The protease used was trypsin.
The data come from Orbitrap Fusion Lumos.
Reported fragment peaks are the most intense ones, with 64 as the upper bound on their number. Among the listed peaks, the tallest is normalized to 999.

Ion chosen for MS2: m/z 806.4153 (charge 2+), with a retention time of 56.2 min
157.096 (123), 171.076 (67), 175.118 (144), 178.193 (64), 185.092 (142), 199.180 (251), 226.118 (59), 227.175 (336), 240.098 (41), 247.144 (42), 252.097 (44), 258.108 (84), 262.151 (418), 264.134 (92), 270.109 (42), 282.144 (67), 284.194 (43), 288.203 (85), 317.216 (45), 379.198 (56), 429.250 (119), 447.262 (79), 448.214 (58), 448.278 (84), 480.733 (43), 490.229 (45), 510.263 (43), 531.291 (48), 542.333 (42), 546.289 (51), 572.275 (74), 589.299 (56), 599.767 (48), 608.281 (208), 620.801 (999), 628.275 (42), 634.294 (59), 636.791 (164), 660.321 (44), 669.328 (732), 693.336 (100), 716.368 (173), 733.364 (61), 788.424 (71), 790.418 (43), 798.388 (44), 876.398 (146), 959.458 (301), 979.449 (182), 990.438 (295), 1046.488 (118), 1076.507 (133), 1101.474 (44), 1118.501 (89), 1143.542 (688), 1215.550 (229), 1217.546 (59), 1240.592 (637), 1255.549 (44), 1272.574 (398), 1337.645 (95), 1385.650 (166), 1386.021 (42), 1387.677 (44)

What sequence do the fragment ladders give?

The neutral mass calculated from the precursor m/z 806.4153 and charge 2+ is 1610.816 Da.

y series, reading in from the C-terminus, initial value water plus a proton (19.018):
y1 175.118: +156.100 = R
y2 288.203: +113.085 = L/I
y4 531.291: +243.088 = perhaps D + Q, or E + N, or G + W (order unknown)
y6 716.368: +185.077 = perhaps A + N, or G + Q (order unknown)
y7 876.398: +160.030 = C(+57.02)
y8 990.438: +114.040 = N
y9 1118.501: +128.063 = Q
y10 1215.550: +97.049 = P
y11 1272.574: +57.024 = G
y12 1385.650: +113.076 = L/I
MH+ minus the last y ion: 226.17 = tentatively L/I + L/I

That gives (226.17 Da)LGPQNC[Carbamidomethyl](185.077 Da)(243.088 Da)LR; these steps do not settle the rest. L = Leu or Ile.

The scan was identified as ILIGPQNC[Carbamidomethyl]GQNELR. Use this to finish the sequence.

IL weighs 226.168, for the gap of 226.17.
GQ weighs 185.080, for the gap of 185.077.
NE weighs 243.086, for the gap of 243.088.
Calculated mass 1610.820 Da; observed 1610.816 Da.

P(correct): 0.99
Peaks accounted for: {"y(1)": 175.118, "y(2)": 288.203, "y(4)": 531.291, "y(6)": 716.368, "y(7)": 876.398, "y(8)": 990.438, "y(9)": 1118.501, "y(10)": 1215.550, "y(10)++": 608.281, "y(11)": 1272.574, "y(11)++": 636.791, "y(12)": 1385.650, "y(12)++": 693.336, "b(2)": 227.175, "y(9)-NH3": 1101.474, "y(10)-NH3++": 599.767, "y(11)-NH3": 1255.549, "y(11)-NH3++": 628.275, "a(2)": 199.180}